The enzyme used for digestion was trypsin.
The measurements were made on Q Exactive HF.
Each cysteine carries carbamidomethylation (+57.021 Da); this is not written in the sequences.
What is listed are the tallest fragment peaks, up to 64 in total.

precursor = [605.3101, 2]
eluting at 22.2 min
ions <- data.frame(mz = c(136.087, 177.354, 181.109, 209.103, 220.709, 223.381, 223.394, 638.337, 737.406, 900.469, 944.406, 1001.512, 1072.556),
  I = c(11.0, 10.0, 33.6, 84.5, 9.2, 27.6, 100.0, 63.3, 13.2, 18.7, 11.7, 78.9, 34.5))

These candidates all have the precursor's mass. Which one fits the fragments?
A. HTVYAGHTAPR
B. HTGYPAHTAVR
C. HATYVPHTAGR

The answer is HATYVPHTAGR, option C. Compare the matched b and y ions: 2 for A, 1 for B and 6 for C.

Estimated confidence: 0.99
Assigned peaks:
638.337	y6
737.406	y7
900.469	y8
1001.512	y9
1072.556	y10
209.103	b2
181.109	a2